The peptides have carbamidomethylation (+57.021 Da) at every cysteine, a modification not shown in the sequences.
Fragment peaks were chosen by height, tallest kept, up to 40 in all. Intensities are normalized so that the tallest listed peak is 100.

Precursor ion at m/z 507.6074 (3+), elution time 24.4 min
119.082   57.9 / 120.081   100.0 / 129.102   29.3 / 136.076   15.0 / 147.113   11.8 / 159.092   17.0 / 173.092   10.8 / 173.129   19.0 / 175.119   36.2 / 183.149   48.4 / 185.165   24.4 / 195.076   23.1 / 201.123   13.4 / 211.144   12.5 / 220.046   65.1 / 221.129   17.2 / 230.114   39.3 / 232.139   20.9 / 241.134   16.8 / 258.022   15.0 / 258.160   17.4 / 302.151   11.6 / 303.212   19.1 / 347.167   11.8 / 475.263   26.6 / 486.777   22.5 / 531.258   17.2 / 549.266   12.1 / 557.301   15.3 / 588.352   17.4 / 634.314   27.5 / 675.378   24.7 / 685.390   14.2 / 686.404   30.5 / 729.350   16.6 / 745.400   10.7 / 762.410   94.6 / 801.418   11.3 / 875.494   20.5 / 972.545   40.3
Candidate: TQATFPISSLGDRK
Probability correct: 0.99
Calculated mass: 1519.7995 Da | Precursor mass error: +0.6 ppm | Share of listed intensity explained: 55% | Bond coverage: 9 of 13 | Observed mass: 1519.800 Da | Order not fixed by the main ion series: T1-Q2, A3-F5, G11-D12
Annotation: 120.081 = imm F; 762.410 = y7; 183.149 = int. PI-CO; 972.545 = y9; 230.114 = b2; 129.102 = y1-H2O; 475.263 = y4; 675.378 = y6; 486.777 = y9++; 875.494 = y8; 303.212 = y2; 173.129 = int. IS-CO; 588.352 = y5; 531.258 = b5-H2O; 201.123 = int. IS; 211.144 = int. PI; 549.266 = b5; 147.113 = y1; 173.092 = int. AT

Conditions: Proteins were proteolysed with trypsin. Spectra were recorded on Q Exactive HF using HCD fragmentation.